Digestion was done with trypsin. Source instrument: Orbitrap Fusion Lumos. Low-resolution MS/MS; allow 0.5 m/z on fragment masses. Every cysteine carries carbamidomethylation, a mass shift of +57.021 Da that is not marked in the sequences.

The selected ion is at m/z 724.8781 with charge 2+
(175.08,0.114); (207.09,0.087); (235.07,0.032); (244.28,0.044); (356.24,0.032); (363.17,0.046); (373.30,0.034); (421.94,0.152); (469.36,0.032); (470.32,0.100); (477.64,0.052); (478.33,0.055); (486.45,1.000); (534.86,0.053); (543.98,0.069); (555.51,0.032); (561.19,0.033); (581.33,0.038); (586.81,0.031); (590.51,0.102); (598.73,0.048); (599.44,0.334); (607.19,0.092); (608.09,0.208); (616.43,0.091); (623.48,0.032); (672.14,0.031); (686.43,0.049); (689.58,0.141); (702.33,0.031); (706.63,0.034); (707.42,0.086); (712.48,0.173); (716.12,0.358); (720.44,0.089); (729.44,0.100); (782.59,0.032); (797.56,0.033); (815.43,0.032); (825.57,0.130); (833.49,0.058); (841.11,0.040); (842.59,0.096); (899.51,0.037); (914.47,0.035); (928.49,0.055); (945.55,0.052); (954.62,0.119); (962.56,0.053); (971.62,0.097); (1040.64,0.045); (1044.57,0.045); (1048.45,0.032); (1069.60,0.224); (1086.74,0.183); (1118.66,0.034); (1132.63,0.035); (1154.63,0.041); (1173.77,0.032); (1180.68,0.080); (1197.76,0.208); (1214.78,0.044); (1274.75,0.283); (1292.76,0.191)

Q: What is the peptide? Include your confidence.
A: AYQDELIEGVRR
Confidence: confident
Alternative assignments: -

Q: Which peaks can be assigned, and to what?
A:
175.08,y1
207.09,a2
235.07,b2
363.17,b3
421.94,y7++
469.36,y4-H2O
470.32,y4-NH3
478.33,b4
486.45,y8++
543.98,y9++
590.51,b5-NH3
607.19,b5
608.09,y10++
616.43,y5
689.58,y11++
702.33,b6-H2O
712.48,y6-NH3
716.12,precursor-H2O++
720.44,b6
729.44,y6
815.43,b7-H2O
825.57,y7-NH3
833.49,b7
842.59,y7
945.55,b8-NH3
954.62,y8-NH3
962.56,b8
971.62,y8
1069.60,y9-NH3
1086.74,y9
1118.66,b10
1197.76,y10-NH3
1214.78,y10
1274.75,b11

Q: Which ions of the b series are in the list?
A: b2, b3, b4, b5, b6, b7, b8, b10 and b11.

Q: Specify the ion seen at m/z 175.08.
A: m/z 175.08 is assigned as y1, that is, the last residue (R), charge 1+.

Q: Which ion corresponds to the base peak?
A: m/z 486.45: y8++, the last 8 residues (ELIEGVRR), charge 2+.